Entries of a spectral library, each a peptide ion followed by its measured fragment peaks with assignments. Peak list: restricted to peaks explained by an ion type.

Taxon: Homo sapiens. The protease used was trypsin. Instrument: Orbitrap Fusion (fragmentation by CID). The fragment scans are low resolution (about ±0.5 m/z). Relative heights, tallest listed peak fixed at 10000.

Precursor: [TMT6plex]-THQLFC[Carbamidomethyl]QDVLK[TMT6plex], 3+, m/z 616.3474
298.9/1744 (b(3)^2)
355.4/2632 (b(4)^2)
376.4/6983 (y(1))
468.3/1253 (b(2))
489.4/10000 (y(2))
490.5/2620 (y(2) isotope)
496.6/1374 (y(6)^2)
509.2/3287 (b(6)^2)
570.2/1815 (y(7)^2)
573.2/5038 (b(7)^2)
588.5/2722 (y(3))
596.3/2044 (b(3))
630.3/7476 (b(8)^2)
703.3/3395 (y(4))
709.4/2288 (b(4))
736.7/4688 (b(10)^2)
758.7/2105 (y(10)^2)
856.3/2666 (b(5))
Confidence: firm, 99%

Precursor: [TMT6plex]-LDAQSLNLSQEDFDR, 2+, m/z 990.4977
437.2/3745 (y(3))
458.3/7363 (b(2))
552.3/1602 (y(4))
657.3/3215 (b(4))
744.3/1757 (b(5))
857.4/2408 (b(6))
896.2/3342 (y(7))
954.2/2380 (b(7)-17)
971.2/4324 (b(7))
981.2/3289 (precursor-18^2)
1084.3/4631 (b(8))
1123.3/2539 (y(9))
1236.3/1544 (y(10))
1323.5/3855 (y(11))
1428.7/2202 (b(11))
1522.7/10000 (y(13))
1523.9/3003 (y(13) isotope)
1543.9/5649 (b(12))
1637.8/3921 (y(14))
1805.8/6548 (b(14))
1806.7/1588 (b(14) isotope)
Confidence: firm, 99%